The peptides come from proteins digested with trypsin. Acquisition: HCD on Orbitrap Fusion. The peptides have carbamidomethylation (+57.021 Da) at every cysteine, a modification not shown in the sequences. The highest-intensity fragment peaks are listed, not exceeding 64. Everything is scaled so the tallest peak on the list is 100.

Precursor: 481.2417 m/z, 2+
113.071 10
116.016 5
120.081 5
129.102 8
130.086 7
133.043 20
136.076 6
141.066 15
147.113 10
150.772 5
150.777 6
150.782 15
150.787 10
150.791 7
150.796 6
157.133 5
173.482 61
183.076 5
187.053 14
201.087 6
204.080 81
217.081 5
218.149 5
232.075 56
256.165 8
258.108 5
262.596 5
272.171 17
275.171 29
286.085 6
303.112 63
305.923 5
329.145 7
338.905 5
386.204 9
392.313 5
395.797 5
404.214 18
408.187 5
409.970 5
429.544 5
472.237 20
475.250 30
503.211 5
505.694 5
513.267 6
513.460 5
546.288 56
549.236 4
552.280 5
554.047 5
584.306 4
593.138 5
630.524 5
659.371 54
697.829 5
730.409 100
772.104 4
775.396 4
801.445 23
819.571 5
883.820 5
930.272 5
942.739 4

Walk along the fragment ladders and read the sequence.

Converting the precursor at m/z 481.2417 (2+) to neutral mass gives 960.469 Da.

Stepping through the y ions from the C-terminus, beginning from water plus a proton (19.018):
y1 147.113: +128.095 = K
y2 218.149: +71.036 = A
y3 275.171: +57.022 = G
y4 404.214: +129.043 = E
y5 475.250: +71.036 = A
y6 546.288: +71.038 = A
y7 659.371: +113.083 = L/I
y8 730.409: +71.038 = A
y9 801.445: +71.036 = A
Last y ion to whole peptide (MH+): 160.03 = C(+57.02)

b series, reading in from the N-terminus, initial value a proton (1.007):
b2 232.075: +231.068 = perhaps A + C(+57.02) (order unknown)
b3 303.112: +71.037 = A

The matched peptide reads CAALAAEGAK and has a calculated mass of 960.470 Da. Telling L from I takes more than these masses.

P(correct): 0.99
Peaks accounted for: y1 147.113; y2 218.149; y3 275.171; y4 404.214; y5 475.250; y6 546.288; y7 659.371; y8 730.409; y9 801.445; b2 232.075; b3 303.112; y1-H2O 129.102; y1-NH3 130.086; y4-H2O 386.204; a1 133.043; a2 204.080; precursor-H2O 2+ 472.237; AE-H2O internal 183.076; AE internal 201.087; AAL internal 256.165; AEG internal 258.108; AAEG internal 329.145